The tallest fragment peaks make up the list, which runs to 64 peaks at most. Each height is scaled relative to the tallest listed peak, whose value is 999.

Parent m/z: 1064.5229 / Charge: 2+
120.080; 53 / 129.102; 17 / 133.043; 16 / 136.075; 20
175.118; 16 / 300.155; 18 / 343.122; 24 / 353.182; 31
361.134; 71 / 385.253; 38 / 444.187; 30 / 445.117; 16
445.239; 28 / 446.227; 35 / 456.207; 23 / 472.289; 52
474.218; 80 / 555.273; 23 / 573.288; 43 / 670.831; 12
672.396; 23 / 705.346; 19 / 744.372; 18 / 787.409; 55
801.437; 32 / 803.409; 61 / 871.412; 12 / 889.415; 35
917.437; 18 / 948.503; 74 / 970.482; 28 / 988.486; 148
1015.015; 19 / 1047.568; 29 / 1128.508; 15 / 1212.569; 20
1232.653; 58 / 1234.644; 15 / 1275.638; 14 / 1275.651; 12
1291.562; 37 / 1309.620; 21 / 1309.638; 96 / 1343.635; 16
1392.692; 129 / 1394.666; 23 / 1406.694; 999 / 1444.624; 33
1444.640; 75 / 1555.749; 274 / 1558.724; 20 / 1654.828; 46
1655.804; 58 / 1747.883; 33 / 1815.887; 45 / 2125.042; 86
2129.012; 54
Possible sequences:
- SSGEIVYC(+57.02)GQVFEK(+72.02)SPLR (75%)
Peaks accounted for: imm. F = 120.08, imm. C(cam) = 133.04, imm. Y = 136.08, y(1)+ = 175.12, int. GEI = 300.16, b(4)-H2O+ = 343.12, b(4)+ = 361.13, y(3)+ = 385.25, b(5)-H2O+ = 456.21, y(4)+ = 472.29, b(5)+ = 474.22, b(6)-H2O+ = 555.27, b(6)+ = 573.29, y(5)+ = 672.40, y(6)+ = 801.44, y(7)+ = 948.50, y(8)+ = 1047.57, y(10)+ = 1232.65, y(11)+ = 1392.69, y(12)+ = 1555.75, y(13)+ = 1654.83

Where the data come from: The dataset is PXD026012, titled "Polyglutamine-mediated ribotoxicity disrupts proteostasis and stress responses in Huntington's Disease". Organisms in this study: Homo sapiens and Mus musculus. Recorded for this sample: method: HCD, Orbitrap MS/MS peak list (MaxQuant). Digestion was done with trypsin. Fragments with a clear isotope pattern were recalculated as singly charged ions.